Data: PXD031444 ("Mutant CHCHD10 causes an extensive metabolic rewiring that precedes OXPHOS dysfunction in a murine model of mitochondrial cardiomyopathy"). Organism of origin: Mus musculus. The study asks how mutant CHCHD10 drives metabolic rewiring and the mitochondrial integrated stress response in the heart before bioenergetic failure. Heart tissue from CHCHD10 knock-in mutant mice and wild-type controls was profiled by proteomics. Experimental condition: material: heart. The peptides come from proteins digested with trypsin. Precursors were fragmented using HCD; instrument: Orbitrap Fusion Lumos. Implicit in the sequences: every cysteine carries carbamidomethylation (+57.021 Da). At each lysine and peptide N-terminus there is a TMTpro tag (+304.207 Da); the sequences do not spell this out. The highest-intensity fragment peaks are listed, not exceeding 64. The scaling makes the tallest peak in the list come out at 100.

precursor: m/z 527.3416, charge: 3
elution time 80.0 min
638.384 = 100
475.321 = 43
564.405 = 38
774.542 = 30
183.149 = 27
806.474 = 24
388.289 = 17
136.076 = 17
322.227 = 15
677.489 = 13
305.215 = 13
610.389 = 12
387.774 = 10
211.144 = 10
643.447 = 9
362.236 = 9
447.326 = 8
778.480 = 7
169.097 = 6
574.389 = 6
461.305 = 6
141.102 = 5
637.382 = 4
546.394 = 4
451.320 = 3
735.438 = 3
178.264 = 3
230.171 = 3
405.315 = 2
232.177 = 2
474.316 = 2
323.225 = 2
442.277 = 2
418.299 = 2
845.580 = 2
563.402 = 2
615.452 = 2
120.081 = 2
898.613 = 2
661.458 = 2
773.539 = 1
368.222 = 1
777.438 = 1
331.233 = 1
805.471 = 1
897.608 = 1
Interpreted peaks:
* 136.076 = immonium Y
* 141.102 = int(PA-28)
* 169.097 = int(PA)
* 183.149 = int(PL-28)
* 211.144 = int(PL)
* 305.215 = whole tag
* 362.236 = b1
* 387.774 = y4^2
* 447.326 = a2
* 475.321 = b2
* 546.394 = y2-18
* 564.405 = y2
* 610.389 = a3
* 638.384 = b3
* 643.447 = int(PLK)
* 677.489 = y3
* 735.438 = b4
* 774.542 = y4
* 778.480 = a5
* 806.474 = b5
* 845.580 = y5
Interpretation: GLYPAPLKI
Est. probability: 0.99
Other possibilities: none
Mods: only the fixed ones | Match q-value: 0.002 | From protein: Trifunctional enzyme subunit alpha, mitochondrial (Hadha, Q8BMS1) | Observed mass: 1579.003 Da